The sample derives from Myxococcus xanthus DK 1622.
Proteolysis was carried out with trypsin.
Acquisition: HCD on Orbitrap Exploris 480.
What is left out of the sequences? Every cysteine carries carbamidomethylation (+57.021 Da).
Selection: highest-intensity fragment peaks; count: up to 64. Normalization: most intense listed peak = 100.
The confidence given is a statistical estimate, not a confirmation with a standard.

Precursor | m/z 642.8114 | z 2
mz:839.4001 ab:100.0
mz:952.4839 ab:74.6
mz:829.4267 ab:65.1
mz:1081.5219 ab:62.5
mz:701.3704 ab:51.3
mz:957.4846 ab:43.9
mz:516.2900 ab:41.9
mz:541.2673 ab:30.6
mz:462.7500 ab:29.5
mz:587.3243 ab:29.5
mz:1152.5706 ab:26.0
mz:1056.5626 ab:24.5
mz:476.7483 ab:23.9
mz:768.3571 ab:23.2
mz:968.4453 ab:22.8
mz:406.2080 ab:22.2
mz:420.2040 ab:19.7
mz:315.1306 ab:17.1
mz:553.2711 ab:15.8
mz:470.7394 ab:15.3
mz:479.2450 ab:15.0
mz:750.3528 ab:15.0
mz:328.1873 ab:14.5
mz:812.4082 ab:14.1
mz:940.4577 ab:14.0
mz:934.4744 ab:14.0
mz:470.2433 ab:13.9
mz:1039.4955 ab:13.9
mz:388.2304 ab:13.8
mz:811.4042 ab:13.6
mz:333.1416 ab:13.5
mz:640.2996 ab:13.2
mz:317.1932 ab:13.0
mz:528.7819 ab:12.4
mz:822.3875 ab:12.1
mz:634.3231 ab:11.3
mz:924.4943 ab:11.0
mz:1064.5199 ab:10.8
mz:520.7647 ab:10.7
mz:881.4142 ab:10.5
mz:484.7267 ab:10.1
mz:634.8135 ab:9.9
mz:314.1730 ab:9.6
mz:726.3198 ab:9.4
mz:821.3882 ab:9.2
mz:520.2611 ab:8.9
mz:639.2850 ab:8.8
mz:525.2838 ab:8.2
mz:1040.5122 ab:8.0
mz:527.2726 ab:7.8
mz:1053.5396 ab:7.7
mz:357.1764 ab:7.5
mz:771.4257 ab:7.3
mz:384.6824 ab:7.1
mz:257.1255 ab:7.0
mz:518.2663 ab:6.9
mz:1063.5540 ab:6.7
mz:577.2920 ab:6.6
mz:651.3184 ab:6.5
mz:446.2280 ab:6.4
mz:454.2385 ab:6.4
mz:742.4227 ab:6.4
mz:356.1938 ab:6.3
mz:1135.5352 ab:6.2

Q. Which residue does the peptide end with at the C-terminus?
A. That is asparagine (N).

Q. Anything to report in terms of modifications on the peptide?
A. No reportable modification.

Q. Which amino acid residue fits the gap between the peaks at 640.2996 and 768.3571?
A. Between the peaks lies a gap of 128.0575, matching glutamine (Q), for which the residue mass is 128.0586.

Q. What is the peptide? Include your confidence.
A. {"LSSQHSQALEAN": 0.99}

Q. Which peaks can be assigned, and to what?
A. b8 839.40, b9 952.48, b10 1081.52, b10 2+ 541.27, b11 1152.57, b9 2+ 476.75, b7 768.36, b8 2+ 420.20, y3-H2O 315.13, b5 553.27, b7-H2O 750.35, a8 13C 812.41, b9-H2O 934.47, a8 811.40, y3 333.14, b6 640.30, b8-NH3 822.39, a9 924.49, b10-NH3 1064.52, internal-ALE 314.17, b8-H2O 821.39, b7 2+ 384.68, y4 446.23, b11-NH3 1135.54